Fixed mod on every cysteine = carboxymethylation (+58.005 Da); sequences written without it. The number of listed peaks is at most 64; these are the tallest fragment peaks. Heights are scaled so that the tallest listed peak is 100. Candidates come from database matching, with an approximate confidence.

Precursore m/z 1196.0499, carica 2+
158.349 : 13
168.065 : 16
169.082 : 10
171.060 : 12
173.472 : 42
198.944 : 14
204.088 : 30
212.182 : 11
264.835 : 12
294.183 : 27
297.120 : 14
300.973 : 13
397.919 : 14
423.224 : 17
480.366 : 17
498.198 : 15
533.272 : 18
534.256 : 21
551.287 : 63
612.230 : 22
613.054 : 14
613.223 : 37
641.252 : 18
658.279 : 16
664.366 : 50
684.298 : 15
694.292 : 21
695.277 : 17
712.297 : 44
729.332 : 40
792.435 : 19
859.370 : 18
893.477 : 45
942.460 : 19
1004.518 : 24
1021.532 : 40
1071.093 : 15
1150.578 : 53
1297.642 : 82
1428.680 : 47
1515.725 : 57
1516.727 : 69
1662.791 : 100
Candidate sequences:
1) ADGANSNVFSMFEQTQIQEFK (99%)
Mods: none
Calculated mass: 2390.0849 Da
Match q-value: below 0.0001
Order taken from the database: A1-V8, F20-K21
Labelled peaks: y2 (294.183) | b4-H2O (297.120) | y3 (423.224) | b6-H2O (498.198) | y4-H2O (533.272) | y4-NH3 (534.256) | y4 (551.287) | b7-H2O (612.230) | b7-NH3 (613.223) | y5 (664.366) | b8-NH3 (712.297) | y6 (792.435) | b9-NH3 (859.370) | y7 (893.477) | y8-NH3 (1004.518) | y8 (1021.532) | y9 (1150.578) | y10 (1297.642) | y11 (1428.680) | y12 (1515.725) | y12 isotope (1516.727) | y13 (1662.791)

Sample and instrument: The specimen is from Sus scrofa. Vocal fold dECM made by NaCl lysis, nuclease and isopropanol washes, then cryomilling. Lysates run as a single stacking gel band, reduced with DTT, alkylated with iodoacetic acid, trypsin digested. Nano-LC C18 3 h gradient, Orbitrap Fusion, HCD top speed. Sample details: material: vocal fold; treatment: decellularized. Protease used: trypsin. Instrument used: Orbitrap Fusion.